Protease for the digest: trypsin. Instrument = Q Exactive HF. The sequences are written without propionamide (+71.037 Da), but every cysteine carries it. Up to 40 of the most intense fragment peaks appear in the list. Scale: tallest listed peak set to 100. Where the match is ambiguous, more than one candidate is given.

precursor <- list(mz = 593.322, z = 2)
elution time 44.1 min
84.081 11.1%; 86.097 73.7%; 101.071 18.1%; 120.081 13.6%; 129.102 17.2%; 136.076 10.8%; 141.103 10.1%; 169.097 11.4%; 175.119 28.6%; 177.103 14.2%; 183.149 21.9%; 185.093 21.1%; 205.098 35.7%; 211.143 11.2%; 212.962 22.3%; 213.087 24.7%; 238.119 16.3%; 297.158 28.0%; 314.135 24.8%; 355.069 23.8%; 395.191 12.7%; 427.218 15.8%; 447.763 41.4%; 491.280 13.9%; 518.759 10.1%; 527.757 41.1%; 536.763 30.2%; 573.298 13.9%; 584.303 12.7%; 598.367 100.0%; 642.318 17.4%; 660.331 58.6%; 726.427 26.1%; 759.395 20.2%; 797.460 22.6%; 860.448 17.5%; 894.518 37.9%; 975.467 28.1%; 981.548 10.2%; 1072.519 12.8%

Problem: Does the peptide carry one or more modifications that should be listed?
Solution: None to report.

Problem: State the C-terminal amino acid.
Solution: Arginine, symbol R.

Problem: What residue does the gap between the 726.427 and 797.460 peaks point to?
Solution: Peak-to-peak difference 71.033; matches alanine (A), residue mass 71.037.

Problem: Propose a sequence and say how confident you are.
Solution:
#1 GFSPAQPLNVR [very high]

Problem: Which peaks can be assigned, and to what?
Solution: 86.10 -> imm L/I | 101.07 -> imm Q | 120.08 -> imm F | 141.10 -> int. PA-CO | 169.10 -> int. PA | 175.12 -> y1 | 177.10 -> a2 | 183.15 -> int. PL-CO | 185.09 -> int. SP | 205.10 -> b2 | 211.14 -> int. PL | 297.16 -> int. PAQ | 447.76 -> y8²⁺ | 491.28 -> y9²⁺ | 598.37 -> y5 | 726.43 -> y6 | 797.46 -> y7 | 894.52 -> y8 | 981.55 -> y9